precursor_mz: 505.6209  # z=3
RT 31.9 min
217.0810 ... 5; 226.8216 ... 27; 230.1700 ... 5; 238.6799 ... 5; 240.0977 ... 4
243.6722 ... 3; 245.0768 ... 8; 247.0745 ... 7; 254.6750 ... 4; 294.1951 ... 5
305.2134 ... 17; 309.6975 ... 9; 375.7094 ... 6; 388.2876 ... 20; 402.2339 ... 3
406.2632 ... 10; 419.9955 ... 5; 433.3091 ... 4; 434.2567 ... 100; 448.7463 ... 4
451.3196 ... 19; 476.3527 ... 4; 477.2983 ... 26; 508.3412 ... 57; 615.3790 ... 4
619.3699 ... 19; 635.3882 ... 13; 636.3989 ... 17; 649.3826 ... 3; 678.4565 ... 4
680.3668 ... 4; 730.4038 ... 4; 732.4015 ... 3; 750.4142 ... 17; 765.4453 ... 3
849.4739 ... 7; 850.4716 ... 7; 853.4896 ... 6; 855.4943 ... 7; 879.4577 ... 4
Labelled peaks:
- 243.6722: b2-H2O^2
- 254.6750: y2^2
- 305.2134: cleaved tag
- 375.7094: b4^2
- 433.3091: y1-H2O
- 451.3196: y1
- 476.3527: a2
- 508.3412: y2
- 619.3699: y3-NH3
- 635.3882: b3
- 636.3989: y3
- 732.4015: b4-H2O
- 750.4142: b4
- 765.4453: y4
- 879.4577: b5
Call: K(tmtpro)AMDEQGK(tmtpro) [low, 60%] or (tmtpro)-KAMDEQGK(tmtpro) [very low, 25%] or anything else [very low, 15%]

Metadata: Cleavage enzyme: trypsin. For these measurements the instrument was Orbitrap Fusion Lumos.